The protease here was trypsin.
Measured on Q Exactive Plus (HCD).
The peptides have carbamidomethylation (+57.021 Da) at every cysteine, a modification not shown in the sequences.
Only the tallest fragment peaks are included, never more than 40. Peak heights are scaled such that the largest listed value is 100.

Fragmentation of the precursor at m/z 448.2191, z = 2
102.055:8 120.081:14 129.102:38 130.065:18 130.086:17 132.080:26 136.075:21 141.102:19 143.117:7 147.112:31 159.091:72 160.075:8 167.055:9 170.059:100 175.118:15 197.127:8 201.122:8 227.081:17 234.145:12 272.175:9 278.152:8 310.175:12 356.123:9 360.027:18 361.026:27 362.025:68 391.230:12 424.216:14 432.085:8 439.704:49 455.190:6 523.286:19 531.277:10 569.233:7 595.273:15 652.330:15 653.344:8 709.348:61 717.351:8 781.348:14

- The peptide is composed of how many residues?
  7 residues.

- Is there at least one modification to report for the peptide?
  No, nothing to report.

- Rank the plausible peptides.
  WGEVNYK
Estimated confidence: firm
Also possible: none found

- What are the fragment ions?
  147.112	y1
310.175	y2
424.216	y3
523.286	y4
652.330	y5
709.348	y6
129.102	y1-H2O
130.086	y1-NH3
569.233	b5-NH3
439.704	prec-NH3 2+
102.055	E immonium
136.075	Y immonium
159.091	W immonium

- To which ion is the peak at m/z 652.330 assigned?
  The signal at m/z 652.330 corresponds to y5, namely the last 5 residues (EVNYK), charge 1+.

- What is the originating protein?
  DUF2828 domain-containing protein (AXG93_4698s1240, A0A176VHT3), residues 439 to 445; it is shared, with other genes numbering 1.

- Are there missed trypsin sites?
  Missed sites: 0.